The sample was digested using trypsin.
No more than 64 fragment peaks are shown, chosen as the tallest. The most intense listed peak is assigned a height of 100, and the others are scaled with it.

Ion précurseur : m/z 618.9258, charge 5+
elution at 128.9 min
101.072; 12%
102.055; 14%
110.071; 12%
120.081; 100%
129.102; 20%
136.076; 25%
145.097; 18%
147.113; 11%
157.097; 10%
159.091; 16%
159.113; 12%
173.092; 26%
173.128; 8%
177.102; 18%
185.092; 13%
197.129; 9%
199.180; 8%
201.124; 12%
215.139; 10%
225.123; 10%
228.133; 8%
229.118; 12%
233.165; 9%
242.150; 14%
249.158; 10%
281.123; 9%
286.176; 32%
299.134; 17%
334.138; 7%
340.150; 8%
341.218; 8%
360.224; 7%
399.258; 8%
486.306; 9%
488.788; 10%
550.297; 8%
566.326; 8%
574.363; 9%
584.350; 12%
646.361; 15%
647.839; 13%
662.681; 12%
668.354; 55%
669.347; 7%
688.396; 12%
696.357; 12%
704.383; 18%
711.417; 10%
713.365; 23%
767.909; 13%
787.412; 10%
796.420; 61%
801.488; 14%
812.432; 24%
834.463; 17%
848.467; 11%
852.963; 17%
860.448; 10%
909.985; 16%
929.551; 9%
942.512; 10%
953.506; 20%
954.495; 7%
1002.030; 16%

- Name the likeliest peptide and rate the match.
  TALLQGFELDPSNLGGWSLDKHHTLNVK
Confidence in the match: 0.99
Runners-up: none close

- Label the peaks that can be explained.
  101.072 = immonium Q; 102.055 = immonium E; 110.071 = immonium H; 120.081 = immonium F; 129.102 = y1-H2O; 145.097 = a2; 147.113 = y1; 157.097 = internal PS-CO; 159.091 = immonium W; 173.092 = b2; 173.128 = internal SL-CO; 185.092 = internal PS; 197.129 = internal TL-H2O; 201.124 = internal SL; 215.139 = internal TL; 228.133 = internal NL; 229.118 = internal LD; 242.150 = internal LQ; 281.123 = internal PSN-H2O; 286.176 = b3; 299.134 = internal PSN; 334.138 = internal GFE; 360.224 = y3; 399.258 = b4; 488.788 = y8²⁺; 566.326 = b6-H2O; 574.363 = y5; 646.361 = y11²⁺; 668.354 = y18³⁺; 711.417 = y6; 767.909 = y13²⁺; 787.412 = y21³⁺; 796.420 = y14²⁺; 848.467 = y7; 852.963 = y15²⁺; 860.448 = b8; 909.985 = y16²⁺; 953.506 = y17²⁺; 1002.030 = y18²⁺

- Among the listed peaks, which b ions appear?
  b2, b3, b4 and b8.

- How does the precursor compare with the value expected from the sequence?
  Error -0.3 ppm vs. calculated m/z 618.9260.

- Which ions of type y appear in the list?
  y1, y3, y5, y6, y7, y8, y11, y13, y14, y15, y16, y17, y18 and y21.

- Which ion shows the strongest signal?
  The m/z 120.081 peak is immonium F, meaning the immonium ion of phenylalanine.